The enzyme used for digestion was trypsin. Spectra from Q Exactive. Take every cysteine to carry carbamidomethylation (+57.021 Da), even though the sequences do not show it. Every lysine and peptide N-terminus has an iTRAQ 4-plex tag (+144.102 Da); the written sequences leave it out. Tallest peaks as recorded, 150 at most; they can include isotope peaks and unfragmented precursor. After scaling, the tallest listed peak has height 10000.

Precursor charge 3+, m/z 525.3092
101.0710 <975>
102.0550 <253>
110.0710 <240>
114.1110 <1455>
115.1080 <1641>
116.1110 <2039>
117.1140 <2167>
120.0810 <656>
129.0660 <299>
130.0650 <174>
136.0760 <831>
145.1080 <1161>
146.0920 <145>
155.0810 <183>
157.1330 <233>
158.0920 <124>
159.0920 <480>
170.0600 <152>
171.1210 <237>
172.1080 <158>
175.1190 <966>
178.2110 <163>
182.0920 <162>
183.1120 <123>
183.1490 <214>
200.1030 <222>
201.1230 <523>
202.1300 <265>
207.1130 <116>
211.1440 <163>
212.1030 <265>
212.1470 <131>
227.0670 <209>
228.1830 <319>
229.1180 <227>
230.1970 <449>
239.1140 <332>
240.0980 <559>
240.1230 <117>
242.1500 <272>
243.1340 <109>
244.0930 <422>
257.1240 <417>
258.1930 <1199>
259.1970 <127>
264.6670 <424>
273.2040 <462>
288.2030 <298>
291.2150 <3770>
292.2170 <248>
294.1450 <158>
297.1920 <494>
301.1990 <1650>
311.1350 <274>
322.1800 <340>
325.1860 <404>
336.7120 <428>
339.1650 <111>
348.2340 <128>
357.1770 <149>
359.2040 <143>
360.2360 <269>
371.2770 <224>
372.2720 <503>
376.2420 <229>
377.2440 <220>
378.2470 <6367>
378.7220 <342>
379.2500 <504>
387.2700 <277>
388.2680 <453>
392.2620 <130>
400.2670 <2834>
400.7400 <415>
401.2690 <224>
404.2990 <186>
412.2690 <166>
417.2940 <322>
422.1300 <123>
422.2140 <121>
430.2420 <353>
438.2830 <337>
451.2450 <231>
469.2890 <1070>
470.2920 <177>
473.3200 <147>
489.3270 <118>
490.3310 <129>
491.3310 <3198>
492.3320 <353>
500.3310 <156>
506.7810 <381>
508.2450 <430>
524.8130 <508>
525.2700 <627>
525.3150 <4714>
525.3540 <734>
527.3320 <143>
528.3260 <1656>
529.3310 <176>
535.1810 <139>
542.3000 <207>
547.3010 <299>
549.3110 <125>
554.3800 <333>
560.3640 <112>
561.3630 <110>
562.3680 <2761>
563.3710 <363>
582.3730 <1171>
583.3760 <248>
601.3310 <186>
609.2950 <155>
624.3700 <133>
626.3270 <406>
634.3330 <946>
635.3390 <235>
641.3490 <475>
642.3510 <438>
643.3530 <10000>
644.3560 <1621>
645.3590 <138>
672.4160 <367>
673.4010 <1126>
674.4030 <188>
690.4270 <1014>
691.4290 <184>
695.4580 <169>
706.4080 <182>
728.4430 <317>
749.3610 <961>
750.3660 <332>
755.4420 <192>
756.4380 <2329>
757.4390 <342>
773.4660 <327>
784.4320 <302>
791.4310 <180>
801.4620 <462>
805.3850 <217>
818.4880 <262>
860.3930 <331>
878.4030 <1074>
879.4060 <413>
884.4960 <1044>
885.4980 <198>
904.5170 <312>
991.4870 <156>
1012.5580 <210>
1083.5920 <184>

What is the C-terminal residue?
K, lysine.

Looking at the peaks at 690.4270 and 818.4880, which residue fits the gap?
For a gap of 128.0610, the match is glutamine (Q), with residue mass 128.0586.

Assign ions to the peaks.
immonium Q (101.0710), tag reporter (114.1110), tag reporter (115.1080), tag reporter (116.1110), tag reporter (117.1140), intact tag (145.1080), internal QA-28 (172.1080), internal IS-18 (183.1120), internal QA (200.1030), internal IS (201.1230), b1 (202.1300), internal DL (229.1180), internal LQ (242.1500), internal QD (244.0930), internal QQ (257.1240), a2 (273.2040), y1 (291.2150), y1 13C (292.2170), b2 (301.1990), y5-18^2+ (336.7120), internal QDL (357.1770), y2-18 (360.2360), a3 (372.2720), y2 (378.2470), y2 13C (379.2500), b3 (400.2670), y6-18^2+ (400.7400), b3 13C (401.2690), y3-18 (473.3200), y3 (491.3310), y3 13C (492.3320), a4 (500.3310), b4 (528.3260), b4 13C (529.3310), y4 (562.3680), y4 13C (563.3710), b5-17 (626.3270), b5 (643.3530), b5 13C (644.3560), b5 13C2 (645.3590), y5-18 (672.4160), y5-17 (673.4010), y5-17 13C (674.4030), y5 (690.4270), y5 13C (691.4290), a6 (728.4430), b6 (756.4380), b6 13C (757.4390), y6-17 (801.4620), y6 (818.4880), b7 (884.4960), b7 13C (885.4980), b8 (1012.5580), b9 (1083.5920)

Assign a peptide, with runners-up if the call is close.
GVVQDLQQAISK (99%)

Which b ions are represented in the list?
b1, b2, b3, b4, b5, b6, b7, b8 and b9.